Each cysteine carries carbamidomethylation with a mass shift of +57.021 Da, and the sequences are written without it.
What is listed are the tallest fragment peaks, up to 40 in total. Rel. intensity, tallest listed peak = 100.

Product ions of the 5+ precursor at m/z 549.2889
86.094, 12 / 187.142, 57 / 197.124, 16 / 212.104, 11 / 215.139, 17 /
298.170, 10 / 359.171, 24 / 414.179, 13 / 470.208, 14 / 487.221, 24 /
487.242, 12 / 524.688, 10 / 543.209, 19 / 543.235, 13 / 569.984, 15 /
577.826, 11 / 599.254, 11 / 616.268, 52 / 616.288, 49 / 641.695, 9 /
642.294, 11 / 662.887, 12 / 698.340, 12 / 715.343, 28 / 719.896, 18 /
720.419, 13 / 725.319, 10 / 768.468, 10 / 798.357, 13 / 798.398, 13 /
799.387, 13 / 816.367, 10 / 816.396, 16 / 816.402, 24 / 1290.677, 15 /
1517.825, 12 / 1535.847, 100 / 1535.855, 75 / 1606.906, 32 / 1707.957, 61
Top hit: [+42.0106]-M[+15.9949]FQQEVTITAPNGLHTRPAAQFVK
Confidence: 0.90
Not ruled out: -
Modified residues: acetylation on the N-terminus and oxidation on M1
Theoretical neutral mass: 2741.3959 Da
Precursor mass error: +4.4 ppm
Cleavages seen: 6 of 23
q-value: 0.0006
Source protein: Phosphocarrier protein HPr (ptsH, P0AA06)
Protein's organism: Escherichia coli
Measured neutral mass: 2741.408 Da
Order taken from the database: M1-I8, G13-L14, H15-K24
Ion assignments: 86.094 [immonium L/I]; 569.984 [y16+++]; 577.826 [y10++]; 662.887 [y12++]; 719.896 [y13++]; 1517.825 [y14-H2O+]; 1535.847 [y14+]; 1606.906 [y15+]; 1707.957 [y16+]

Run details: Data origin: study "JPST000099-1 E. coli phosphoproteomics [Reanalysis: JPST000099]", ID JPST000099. Species: Escherichia coli. The sample: extract: phosphopeptide enrichment. Digest: trypsin. Acquisition was done on TripleTOF 5600.